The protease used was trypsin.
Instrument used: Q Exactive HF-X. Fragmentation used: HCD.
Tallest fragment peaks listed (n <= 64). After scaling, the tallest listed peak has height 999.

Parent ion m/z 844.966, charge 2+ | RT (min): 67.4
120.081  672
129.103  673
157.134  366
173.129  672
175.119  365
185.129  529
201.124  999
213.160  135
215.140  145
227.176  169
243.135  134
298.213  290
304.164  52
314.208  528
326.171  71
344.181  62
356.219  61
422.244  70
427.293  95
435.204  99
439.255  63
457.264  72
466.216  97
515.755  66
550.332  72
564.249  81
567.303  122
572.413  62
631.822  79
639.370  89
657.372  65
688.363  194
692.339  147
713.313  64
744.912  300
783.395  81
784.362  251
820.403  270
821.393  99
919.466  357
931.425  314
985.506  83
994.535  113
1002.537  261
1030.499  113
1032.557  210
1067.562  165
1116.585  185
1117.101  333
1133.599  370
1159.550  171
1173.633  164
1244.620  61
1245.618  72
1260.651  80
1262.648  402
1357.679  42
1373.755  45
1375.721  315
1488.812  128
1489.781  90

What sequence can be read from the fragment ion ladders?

The precursor at m/z 844.966 with charge 2+ has a neutral mass of 1687.917 Da.

Here is the y series, read from the C-terminus and starting from water plus a proton (19.018):
y1 175.119: +156.101 = R
y2 304.164: +129.045 = E
y3 435.204: +131.040 = M
y4 564.249: +129.045 = E
y5 692.339: +128.090 = K
y6 820.403: +128.064 = Q
y7 919.466: +99.063 = V
y8 1032.557: +113.091 = L/I
y9 1133.599: +101.042 = T
y10 1262.648: +129.049 = E
y11 1375.721: +113.073 = L/I
y12 1488.812: +113.091 = L/I
MH+ - last y ion: 200.11 = possibly L/I + S, or T + V

Reading from the N-terminal end, the b series starts at a proton (1.007):
b2 201.124: +200.117 = possibly L/I + S, or T + V
b3 314.208: +113.084 = L/I
b4 427.293: +113.085 = L/I
b6 657.372: +230.079 = possibly E + T

Reading, N- to C-terminus: <200.117>LLETLVQKEMER (unresolved stretches are given as masses). Any L could be I.

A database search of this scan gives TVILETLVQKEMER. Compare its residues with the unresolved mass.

The gap of 200.117 is TV, calculated 200.116.
Peptide mass: 1687.918 Da (calculated).

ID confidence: very high
Fragment ions: 173.129 a2 | 175.119 y1 | 201.124 b2 | 213.160 internal VI | 215.140 internal TL | 227.176 internal IL | 243.135 internal LE | 304.164 y2 | 314.208 b3 | 326.171 internal LET-H2O | 344.181 internal LET | 356.219 internal ILE | 427.293 b4 | 435.204 y3 | 457.264 internal ILET | 564.249 y4 | 567.303 y9++ | 631.822 y10++ | 639.370 b6-H2O | 657.372 b6 | 688.363 y11++ | 692.339 y5 | 744.912 y12++ | 820.403 y6 | 919.466 y7 | 1032.557 y8 | 1116.585 y9-NH3 | 1133.599 y9 | 1244.620 y10-H2O | 1245.618 y10-NH3 | 1262.648 y10 | 1375.721 y11 | 1488.812 y12